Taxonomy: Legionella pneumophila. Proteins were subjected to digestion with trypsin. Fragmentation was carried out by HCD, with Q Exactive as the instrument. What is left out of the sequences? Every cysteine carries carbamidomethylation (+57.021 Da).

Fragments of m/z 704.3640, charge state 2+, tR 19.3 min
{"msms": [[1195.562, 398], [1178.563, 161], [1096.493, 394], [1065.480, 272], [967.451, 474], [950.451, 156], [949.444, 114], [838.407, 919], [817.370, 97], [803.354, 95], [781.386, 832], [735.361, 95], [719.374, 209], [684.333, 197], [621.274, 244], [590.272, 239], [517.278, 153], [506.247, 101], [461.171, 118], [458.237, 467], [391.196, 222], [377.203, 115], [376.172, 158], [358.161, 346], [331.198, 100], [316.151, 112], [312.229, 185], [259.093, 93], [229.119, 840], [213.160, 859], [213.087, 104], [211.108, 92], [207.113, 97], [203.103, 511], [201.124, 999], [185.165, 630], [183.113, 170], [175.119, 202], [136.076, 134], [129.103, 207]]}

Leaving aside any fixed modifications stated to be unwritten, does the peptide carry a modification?
Yes. To be listed: deamidation on Q9.

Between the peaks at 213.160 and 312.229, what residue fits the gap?
Gap: 99.069 | Match: valine (V) | Residue mass: 99.068

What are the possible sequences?
#1 IVVEEGPPQ[Deamidated]PADR, secure, 98%

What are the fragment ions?
| m/z | ion |
|---|---|
| 175.12 | y1 |
| 458.24 | y4 |
| 684.33 | y6 |
| 781.39 | y7 |
| 391.20 | y7++ |
| 838.41 | y8 |
| 967.45 | y9 |
| 1096.49 | y10 |
| 1195.56 | y11 |
| 213.16 | b2 |
| 312.23 | b3 |
| 949.44 | y9-H2O |
| 185.17 | a2 |
| 201.12 | int(VE-CO) |
| 211.11 | int(VE-H2O) |
| 229.12 | int(VE) |
| 259.09 | int(EE) |
| 358.16 | int(VEE) |

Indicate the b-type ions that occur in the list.
b2 and b3.

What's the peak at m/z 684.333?
mz=684.333; ion=y6; description=the last 6 residues (PQPADR), charge 1+

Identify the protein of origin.
Chemiosmotic efflux system protein C (czcC_2, A0A378KEQ8), residues 295 to 307 (shared; other genes: 8).

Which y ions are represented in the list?
y1, y4, y6, y7, y8, y9, y10 and y11.